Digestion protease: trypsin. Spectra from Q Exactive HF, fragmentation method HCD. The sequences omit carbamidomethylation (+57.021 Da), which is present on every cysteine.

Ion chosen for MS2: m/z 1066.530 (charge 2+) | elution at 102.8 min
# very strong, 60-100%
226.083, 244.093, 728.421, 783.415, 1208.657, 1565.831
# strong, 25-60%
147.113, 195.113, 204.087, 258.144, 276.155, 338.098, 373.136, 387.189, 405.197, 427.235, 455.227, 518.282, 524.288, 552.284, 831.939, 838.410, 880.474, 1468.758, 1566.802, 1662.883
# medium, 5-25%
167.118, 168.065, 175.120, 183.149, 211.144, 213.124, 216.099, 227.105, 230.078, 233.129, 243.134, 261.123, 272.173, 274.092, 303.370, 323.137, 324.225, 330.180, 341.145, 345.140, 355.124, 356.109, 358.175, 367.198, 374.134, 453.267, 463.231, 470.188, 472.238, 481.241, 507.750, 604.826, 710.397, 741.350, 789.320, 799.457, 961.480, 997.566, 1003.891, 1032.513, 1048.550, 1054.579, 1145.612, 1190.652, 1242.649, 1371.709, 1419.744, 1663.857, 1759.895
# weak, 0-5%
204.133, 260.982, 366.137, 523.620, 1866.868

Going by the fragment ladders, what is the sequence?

Precursor m/z 1066.530 at 2+ works out to 2131.045 Da neutral mass.

y fragments, read from the C-terminus, starting with one water and one proton (19.018):
y1 147.113: +128.095 = K
y2 276.155: +129.042 = E
y3 405.197: +129.042 = E
y4 518.282: +113.085 = L/I
y6 728.421: +210.139 = a gap that fits L/I + P (order open)
y7 799.457: +71.036 = A
y9 997.566: +198.109 = a gap that fits P + T (order open)
y10 1054.579: +57.013 = G
y12 1208.657: +154.078 = a gap that fits G + P (order open)
y13 1371.709: +163.052 = Y
y14 1468.758: +97.049 = P
y16 1662.883: +194.125 = tentatively P + P
Final y -> MH+: 469.17 = an unresolved gap

b ladder, starting at 1.007 for a proton, read from the N-terminus:
b2 244.093: +243.086 = a gap that fits D + Q, or E + N, or G + W (order open)
b3 373.136: +129.043 = E
b4 470.188: +97.052 = P

Sequence with mass gaps: [243.086]EP[194.125]PY[154.078]G[198.109]A[210.139]LEEK. L is written for L/I.

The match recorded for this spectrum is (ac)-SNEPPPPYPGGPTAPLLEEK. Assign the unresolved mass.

The gap of 243.086 is (ac)-SN, calculated 243.086.
The gap of 194.125 is PP, calculated 194.106.
The gap of 154.078 is PG, calculated 154.074.
The gap of 198.109 is PT, calculated 198.100.
The gap of 210.139 is PL, calculated 210.137.
Calculated mass 2131.047 Da; observed 2131.045 Da.

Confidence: very high, 99%
What each peak is:
y1+	147.113
int PP-CO	167.118
int PL-CO	183.149
int PP	195.113
int PL	211.144
a2+	216.099
b2-H2O+	226.083
int EP	227.105
int PY-CO	233.129
int LE	243.134
b2+	244.093
y2-H2O+	258.144
int PY	261.123
y2+	276.155
int NEP-H2O	323.137
int NEP	341.145
a3+	345.140
b3-H2O+	355.124
b3-NH3+	356.109
int PPY	358.175
int PTAP	367.198
b3+	373.136
y3-H2O+	387.189
y3+	405.197
int PPPY	455.227
b4+	470.188
int PGGPTA	481.241
y4+	518.282
int PPPPY	552.284
y12++	604.826
y6-H2O+	710.397
y6+	728.421
y15++	783.415
y7+	799.457
y16++	831.939
y17++	880.474
y9+	997.566
y10+	1054.579
y12-H2O+	1190.652
y12+	1208.657
y13+	1371.709
y14+	1468.758
y15+	1565.831
y16+	1662.883